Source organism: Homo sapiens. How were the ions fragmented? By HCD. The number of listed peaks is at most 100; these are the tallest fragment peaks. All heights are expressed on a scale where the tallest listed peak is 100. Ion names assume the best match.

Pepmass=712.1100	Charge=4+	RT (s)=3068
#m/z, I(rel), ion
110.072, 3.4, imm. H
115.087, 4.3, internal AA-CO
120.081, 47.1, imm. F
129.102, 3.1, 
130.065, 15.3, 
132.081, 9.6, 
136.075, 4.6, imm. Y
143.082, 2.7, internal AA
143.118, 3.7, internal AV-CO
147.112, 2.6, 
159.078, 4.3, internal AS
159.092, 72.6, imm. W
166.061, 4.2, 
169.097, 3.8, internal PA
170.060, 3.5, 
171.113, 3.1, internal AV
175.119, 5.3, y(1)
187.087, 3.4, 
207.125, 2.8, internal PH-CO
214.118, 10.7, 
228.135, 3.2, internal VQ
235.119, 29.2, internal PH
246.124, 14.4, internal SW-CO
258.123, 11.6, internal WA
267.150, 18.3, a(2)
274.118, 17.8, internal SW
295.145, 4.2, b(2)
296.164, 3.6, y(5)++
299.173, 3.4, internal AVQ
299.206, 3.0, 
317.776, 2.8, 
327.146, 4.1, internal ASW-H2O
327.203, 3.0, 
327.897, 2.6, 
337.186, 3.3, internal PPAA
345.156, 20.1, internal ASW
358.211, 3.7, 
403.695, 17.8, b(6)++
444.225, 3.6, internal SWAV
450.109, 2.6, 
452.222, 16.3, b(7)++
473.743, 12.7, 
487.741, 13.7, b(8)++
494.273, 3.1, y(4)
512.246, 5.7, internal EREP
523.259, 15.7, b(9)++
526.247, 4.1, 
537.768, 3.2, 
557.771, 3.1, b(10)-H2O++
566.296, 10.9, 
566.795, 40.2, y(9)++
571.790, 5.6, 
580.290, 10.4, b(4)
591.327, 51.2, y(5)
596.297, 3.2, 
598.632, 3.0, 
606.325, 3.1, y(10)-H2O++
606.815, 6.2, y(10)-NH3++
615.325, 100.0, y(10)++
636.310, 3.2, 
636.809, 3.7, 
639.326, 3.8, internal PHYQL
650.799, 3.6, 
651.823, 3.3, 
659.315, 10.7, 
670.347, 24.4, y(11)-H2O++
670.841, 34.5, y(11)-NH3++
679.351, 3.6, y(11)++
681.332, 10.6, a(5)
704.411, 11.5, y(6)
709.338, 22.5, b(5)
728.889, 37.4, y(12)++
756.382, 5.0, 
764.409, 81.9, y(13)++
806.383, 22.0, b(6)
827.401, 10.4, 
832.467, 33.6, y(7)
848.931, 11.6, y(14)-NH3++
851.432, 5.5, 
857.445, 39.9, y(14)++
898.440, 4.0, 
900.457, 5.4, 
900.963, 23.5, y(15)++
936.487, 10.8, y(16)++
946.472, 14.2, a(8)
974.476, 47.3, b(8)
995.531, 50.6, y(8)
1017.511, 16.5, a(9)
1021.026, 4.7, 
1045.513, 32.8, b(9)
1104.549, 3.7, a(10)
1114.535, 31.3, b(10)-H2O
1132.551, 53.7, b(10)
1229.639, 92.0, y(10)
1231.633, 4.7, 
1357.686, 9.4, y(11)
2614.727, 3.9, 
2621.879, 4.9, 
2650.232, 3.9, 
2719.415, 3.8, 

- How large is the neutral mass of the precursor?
  The neutral mass is 2844.411 Da, from (m/z − 1.00728) × 4.

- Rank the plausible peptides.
  FFEREPPAASWAVQPHYQLPTAFR
Estimated confidence: very high
Could also be: n/a

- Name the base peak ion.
  m/z 615.325 represents y(10)++, namely the last 10 residues (PHYQLPTAFR), charge 2+.